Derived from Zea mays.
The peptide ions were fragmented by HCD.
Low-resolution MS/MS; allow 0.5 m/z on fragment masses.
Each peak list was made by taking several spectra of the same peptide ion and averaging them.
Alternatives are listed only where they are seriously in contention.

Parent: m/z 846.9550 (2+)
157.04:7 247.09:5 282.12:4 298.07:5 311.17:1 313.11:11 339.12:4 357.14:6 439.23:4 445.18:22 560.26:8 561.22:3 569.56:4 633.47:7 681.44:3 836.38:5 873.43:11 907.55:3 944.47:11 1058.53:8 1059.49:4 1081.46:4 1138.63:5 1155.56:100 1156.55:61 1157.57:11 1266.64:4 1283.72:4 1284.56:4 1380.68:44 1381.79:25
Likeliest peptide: AAGLPQPNATVLDAQAR
Confidence: 0.99
Could also be: none in contention
Mods: none | Chemical formula: C72H121N23O24 | Intensity explained: 87% | Backbone bonds with an ion: 8 of 16
Peak annotations:
157.04 7 y_1-H2O
247.09 5 unassigned
282.12 4 unassigned
298.07 5 unassigned
311.17 1 unassigned
313.11 11 b_4
339.12 4 unassigned
357.14 6 y_3-NH3
439.23 4 unassigned
445.18 22 y_4
560.26 8 y_5
561.22 3 y_5 isotope
569.56 4 unassigned
633.47 7 y_12-H2O^2
681.44 3 unassigned
836.38 5 unassigned
873.43 11 y_8
907.55 3 unassigned
944.47 11 y_9
1058.53 8 y_10
1059.49 4 y_10 isotope
1081.46 4 unassigned
1138.63 5 y_11-NH3
1155.56 100 y_11
1156.55 61 y_11 isotope
1157.57 11 unassigned
1266.64 4 y_12-NH3
1283.72 4 y_12
1284.56 4 y_12 isotope
1380.68 44 y_13
1381.79 25 y_13 isotope